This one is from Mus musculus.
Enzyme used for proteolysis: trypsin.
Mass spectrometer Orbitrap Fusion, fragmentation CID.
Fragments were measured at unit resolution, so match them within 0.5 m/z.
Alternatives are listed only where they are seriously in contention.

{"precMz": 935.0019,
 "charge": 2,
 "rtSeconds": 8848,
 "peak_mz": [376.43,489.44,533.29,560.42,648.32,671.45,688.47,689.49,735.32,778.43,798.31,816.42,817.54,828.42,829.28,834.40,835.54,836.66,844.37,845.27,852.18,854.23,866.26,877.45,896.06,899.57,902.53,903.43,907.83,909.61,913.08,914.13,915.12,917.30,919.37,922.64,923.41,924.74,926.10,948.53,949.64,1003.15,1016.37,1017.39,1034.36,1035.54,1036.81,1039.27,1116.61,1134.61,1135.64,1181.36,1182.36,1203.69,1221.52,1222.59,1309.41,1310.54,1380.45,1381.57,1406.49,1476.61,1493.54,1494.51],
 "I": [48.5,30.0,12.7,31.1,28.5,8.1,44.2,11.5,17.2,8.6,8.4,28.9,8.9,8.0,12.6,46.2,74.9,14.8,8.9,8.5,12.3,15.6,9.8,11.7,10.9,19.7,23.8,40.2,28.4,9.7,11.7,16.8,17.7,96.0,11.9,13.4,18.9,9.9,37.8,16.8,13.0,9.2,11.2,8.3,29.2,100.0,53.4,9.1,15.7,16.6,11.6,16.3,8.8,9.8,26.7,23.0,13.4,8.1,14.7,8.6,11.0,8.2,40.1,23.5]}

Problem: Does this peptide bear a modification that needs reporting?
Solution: Yes. On the peptide: a TMT 6/10/11-plex tag on K15.

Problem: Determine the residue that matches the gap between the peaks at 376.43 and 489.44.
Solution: The observed gap, 113.01, agrees with the residue mass of leucine or isoleucine (L/I), 113.08.

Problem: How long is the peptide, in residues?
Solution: It contains 15 residues.

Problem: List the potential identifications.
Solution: DPYSGQSVSLFQALK[TMT6plex] (0.99)

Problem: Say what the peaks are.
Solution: y1 (376.43), y2 (489.44), y3 (560.42), y4 (688.47), y5 (835.54), y6 (948.53), y7 (1035.54), y8 (1134.61), y9 (1221.52), y13^2+ (829.28), y14^2+ (877.45), b6 (648.32), b7 (735.32), b8 (834.40), b10 (1034.36), y4-17 (671.45), y9-18 (1203.69), b8-18 (816.42), b9-18 (903.43), b10-18 (1016.37), b14 or y12 (1493.54), precursor-18^2+ (926.10), y4 isotope (689.49), y5 isotope (836.66), y6 isotope (949.64), b10-18 isotope (1017.39), y8 isotope (1135.64), y9 isotope (1222.59)

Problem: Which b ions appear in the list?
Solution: b6, b7, b8 and b10.

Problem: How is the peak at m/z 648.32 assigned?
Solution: The ion b6 accounts for m/z 648.32: the first 6 residues (DPYSGQ), charge 1+.

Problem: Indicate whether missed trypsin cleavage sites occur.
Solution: None present.